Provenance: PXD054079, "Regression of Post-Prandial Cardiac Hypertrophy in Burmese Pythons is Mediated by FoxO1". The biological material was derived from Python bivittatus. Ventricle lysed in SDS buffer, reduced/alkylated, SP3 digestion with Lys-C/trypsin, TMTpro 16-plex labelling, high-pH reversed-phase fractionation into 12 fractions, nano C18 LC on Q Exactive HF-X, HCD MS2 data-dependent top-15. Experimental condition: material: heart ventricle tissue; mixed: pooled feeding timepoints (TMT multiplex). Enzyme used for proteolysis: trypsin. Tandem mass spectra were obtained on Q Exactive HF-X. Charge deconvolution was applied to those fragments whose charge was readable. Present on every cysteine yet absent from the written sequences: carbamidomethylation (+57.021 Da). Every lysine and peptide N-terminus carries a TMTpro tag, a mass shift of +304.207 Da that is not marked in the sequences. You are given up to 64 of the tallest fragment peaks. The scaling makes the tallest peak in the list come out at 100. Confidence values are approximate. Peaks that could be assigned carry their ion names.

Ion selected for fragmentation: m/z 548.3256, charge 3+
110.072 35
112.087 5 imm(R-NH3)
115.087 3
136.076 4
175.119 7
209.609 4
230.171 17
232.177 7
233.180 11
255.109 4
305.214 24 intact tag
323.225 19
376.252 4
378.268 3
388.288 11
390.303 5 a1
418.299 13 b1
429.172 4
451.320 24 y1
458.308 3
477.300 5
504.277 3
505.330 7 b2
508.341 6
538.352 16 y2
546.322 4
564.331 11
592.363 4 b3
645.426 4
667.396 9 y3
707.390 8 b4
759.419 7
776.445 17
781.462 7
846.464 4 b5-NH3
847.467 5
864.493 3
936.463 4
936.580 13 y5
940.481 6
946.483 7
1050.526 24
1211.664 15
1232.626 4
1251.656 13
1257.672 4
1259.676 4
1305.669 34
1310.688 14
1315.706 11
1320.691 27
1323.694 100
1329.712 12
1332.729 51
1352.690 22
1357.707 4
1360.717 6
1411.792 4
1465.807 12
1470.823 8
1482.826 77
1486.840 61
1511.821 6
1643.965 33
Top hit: LSSDRLESK
How sure: strong
Runners-up: none found
Mods: only the fixed ones
Molecular formula: C58[13C]14H125N15[15N]4O23
Error: +0.2 ppm
Intensity explained: 15%
Bonds covered: 7 of 8
Protein match: Unconventional myosin-XVIIIa isoform X1 (MYO18A, A0A9F5J1H4)
Protein positions: 1294-1302
Organism: Python bivittatus
Measured neutral mass: 1641.955 Da